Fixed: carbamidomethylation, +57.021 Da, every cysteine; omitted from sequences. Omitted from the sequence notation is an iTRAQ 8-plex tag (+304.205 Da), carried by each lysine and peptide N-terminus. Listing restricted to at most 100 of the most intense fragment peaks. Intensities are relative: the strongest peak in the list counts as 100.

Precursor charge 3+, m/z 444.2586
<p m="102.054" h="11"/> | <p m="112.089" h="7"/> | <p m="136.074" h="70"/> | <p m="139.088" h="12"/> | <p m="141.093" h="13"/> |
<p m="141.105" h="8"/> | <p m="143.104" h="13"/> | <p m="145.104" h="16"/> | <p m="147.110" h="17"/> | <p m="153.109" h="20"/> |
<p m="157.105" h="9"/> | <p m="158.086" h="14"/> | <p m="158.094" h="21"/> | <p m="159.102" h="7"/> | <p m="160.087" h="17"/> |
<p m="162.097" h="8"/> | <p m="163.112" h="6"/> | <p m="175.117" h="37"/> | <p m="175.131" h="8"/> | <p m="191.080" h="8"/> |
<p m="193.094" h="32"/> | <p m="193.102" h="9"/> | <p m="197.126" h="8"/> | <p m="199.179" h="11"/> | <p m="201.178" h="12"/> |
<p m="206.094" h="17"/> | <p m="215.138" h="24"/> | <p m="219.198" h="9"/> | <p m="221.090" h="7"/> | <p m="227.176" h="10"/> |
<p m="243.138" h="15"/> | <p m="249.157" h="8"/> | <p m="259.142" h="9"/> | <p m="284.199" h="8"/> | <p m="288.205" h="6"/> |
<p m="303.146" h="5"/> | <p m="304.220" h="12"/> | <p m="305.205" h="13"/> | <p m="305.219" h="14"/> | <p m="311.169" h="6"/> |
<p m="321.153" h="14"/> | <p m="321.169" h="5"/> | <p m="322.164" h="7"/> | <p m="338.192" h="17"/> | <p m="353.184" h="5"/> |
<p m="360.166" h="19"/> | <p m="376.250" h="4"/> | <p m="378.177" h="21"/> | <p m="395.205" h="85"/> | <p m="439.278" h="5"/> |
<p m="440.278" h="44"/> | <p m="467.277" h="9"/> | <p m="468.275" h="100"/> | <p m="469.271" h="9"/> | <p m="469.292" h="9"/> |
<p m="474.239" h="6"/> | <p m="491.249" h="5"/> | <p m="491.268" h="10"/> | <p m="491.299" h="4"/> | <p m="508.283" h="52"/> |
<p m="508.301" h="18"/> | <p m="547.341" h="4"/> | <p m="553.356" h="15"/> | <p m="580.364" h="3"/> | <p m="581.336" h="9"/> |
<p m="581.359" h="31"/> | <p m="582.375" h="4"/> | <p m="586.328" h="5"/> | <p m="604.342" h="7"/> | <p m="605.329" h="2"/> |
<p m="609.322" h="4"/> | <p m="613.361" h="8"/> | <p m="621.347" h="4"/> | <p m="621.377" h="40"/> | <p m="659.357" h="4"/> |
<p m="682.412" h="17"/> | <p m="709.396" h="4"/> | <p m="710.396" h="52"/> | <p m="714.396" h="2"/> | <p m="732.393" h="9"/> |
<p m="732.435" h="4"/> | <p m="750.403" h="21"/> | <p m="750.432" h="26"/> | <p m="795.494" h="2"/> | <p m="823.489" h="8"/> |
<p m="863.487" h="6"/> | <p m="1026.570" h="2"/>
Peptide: YLELLGYR
Estimated confidence: 99%
Chemical formula: C56[13C]7H99N14[15N]O16; Error: -4.5 ppm; Share of listed intensity explained: 56%; Bonds covered: 6 of 7; From protein: Protein transport protein Sec31A (Sec31a, Q3UPL0)
Identified fragments: 102.054 imm E, 136.074 imm Y, 158.094 y1-17, 175.117 y1, 193.094 GY-28 internal, 199.179 LL-28 internal, 221.090 GY internal, 227.176 LL internal, 321.153 y2-17, 378.177 y3-17, 395.205 y3, 440.278 a1, 468.275 b1, 491.268 y4-17, 508.283 y4, 553.356 a2, 581.359 b2, 604.342 y5-17, 621.377 y5, 682.412 a3, 710.396 b3, 732.393 y6-18, 750.403 y6, 823.489 b4, 863.487 y7

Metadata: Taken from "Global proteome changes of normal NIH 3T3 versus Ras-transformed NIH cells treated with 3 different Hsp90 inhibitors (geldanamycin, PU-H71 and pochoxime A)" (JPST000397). The biological source of the sample is Mus musculus. Sample details: material: cultured fibroblast cells; time: 24 h treatment; medium: DMEM with 10% fetal bovine serum; mixed in run: normal NIH-3T3 and Ras-transformed NIH-3T3 cells treated with vehicle (DMSO), geldanamycin, PU-H71 or pochoxime A. The protease here was trypsin. Instrument: TripleTOF 5600.